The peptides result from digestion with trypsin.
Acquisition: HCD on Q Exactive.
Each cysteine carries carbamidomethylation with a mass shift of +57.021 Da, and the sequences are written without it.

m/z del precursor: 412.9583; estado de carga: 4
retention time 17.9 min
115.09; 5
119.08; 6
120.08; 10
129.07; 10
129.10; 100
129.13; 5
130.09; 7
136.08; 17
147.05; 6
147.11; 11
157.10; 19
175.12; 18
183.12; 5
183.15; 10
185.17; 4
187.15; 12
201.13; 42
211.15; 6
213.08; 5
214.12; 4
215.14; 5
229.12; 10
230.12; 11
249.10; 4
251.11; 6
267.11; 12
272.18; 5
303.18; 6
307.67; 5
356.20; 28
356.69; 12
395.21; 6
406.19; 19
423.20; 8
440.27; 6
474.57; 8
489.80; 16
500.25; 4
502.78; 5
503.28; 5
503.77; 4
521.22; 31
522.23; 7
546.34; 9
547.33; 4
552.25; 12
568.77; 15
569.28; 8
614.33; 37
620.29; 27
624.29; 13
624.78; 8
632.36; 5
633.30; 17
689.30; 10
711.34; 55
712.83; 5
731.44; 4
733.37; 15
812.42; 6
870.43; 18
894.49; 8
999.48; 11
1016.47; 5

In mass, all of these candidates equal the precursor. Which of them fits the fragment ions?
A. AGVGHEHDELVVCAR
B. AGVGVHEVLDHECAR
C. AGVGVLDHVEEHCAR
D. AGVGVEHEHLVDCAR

Candidate D. b and y ions that find a matching peak: 5 for A, 8 for B, 6 for C and 13 for D.

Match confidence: high, 99%
Peak labels:
* 175.12 = y1+
* 406.19 = y3+
* 521.22 = y4+
* 620.29 = y5+
* 733.37 = y6+
* 870.43 = y7+
* 999.48 = y8+
* 500.25 = y8++
* 568.77 = y9++
* 633.30 = y10++
* 711.34 = y12++
* 474.57 = y12+++
* 129.07 = b2+
* 624.29 = y10-H2O++
* 624.78 = y10-NH3++
* 214.12 = internal GVG
* 423.20 = internal GVEH